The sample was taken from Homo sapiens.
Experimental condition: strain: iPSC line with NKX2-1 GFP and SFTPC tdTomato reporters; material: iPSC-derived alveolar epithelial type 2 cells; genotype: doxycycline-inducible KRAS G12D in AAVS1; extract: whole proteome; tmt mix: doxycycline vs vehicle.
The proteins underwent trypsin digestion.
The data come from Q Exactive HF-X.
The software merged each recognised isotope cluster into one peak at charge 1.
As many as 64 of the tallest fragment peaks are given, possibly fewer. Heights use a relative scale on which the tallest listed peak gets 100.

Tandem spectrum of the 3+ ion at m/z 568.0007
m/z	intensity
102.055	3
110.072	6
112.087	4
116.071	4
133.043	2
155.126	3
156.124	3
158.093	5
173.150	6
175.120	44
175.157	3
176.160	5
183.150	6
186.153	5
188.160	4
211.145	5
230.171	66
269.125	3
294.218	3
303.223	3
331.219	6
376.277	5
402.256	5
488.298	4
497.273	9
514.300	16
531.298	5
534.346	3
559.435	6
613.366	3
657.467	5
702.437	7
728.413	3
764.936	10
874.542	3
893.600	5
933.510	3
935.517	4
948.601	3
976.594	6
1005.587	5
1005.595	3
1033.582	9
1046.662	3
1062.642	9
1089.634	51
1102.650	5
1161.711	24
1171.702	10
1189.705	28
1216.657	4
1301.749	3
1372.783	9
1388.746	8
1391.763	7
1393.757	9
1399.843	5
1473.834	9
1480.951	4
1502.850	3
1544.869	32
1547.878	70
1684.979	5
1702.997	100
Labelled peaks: tag ion 230.171, b6 1089.634, y1 175.120, y4 514.300, y8 1171.702, y4-NH3 497.273, b1 331.219, b3 531.298, y1-NH3 158.093, b2 402.256, b5^2+ 488.298, imm R-NH3 112.087, a1 303.223, imm E 102.055, y5 613.366
Shortlist:
  (+229.16)-TAESK(+229.16)NVPLER, 99%
Modifications: a TMT 6/10/11-plex tag on the N-terminus and a TMT 6/10/11-plex tag on K5
Formula: C68[13C]8H130N18[15N]2O23
Theoretical neutral mass: 1700.9827 Da
Error: -1.4 ppm
Bond coverage: 7 of 10
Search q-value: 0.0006
Protein match: Pericentriolar material 1 protein (PCM1, Q15154)
Taxon: Homo sapiens